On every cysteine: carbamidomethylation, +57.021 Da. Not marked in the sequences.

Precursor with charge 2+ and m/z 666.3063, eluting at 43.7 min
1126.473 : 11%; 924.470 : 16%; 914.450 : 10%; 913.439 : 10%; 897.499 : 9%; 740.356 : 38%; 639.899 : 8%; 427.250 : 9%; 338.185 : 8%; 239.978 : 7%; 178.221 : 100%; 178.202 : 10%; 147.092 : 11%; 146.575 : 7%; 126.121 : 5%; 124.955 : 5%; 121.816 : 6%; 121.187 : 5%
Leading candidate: YDEAIK[GG]CYR (fairly confident, 90%)
Modifications: a diglycine remnant of ubiquitin on K6
Molecular formula: C57H86N16O19S
Theoretical neutral mass: 1330.5976 Da
Bonds covered: 3 of 8
Order not fixed by the main ion series: Y1-E3, A4-I5, K6-C7, Y8-R9
Matched peaks: 740.36: y4 | 924.47: y6 | 338.19: y2

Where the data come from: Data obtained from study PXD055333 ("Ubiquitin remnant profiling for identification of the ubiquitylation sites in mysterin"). Sample species: Homo sapiens. Conditions of this sample: strain: HEK293T; material: cells; genotype: mysterin wild type overexpression; extract: K-ε-GG ubiquitin remnant peptide enrichment. The proteins were cleaved with trypsin. Note that the data were acquired on Orbitrap Fusion Lumos with HCD fragmentation.